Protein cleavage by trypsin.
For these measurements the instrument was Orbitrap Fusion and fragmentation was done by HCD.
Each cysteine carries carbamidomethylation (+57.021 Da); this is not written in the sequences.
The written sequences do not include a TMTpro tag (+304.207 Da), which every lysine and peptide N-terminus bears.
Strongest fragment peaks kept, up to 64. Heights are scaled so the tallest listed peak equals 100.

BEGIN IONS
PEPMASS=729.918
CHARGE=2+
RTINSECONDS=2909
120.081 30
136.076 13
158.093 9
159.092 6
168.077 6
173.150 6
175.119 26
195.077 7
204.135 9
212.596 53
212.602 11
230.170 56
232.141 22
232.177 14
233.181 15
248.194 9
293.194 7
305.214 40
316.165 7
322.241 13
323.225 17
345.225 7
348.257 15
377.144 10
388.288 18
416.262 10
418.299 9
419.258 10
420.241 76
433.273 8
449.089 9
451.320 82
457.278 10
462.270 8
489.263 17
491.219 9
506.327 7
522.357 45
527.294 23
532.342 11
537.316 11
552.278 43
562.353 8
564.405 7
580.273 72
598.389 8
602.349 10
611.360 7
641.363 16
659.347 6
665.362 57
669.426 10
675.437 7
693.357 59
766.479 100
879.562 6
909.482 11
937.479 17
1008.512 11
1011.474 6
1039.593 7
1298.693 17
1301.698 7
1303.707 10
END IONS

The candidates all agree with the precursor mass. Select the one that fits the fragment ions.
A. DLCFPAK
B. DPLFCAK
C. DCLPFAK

Option C: DCLPFAK. Matching the b and y ions to the spectrum gives 8 for A, 6 for B and 11 for C.

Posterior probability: 0.99
Peaks accounted for: Imm-F (120.081), cleaved tag (305.214), internal PFA (316.165), b1 (420.241), y1 (451.320), y2 (522.357), a2 (552.278), b2 (580.273), a3 (665.362), y3 (669.426), b3 (693.357), y4 (766.479), y5 (879.562), a5 (909.482), b5 (937.479), b6 (1008.512), y6 (1039.593)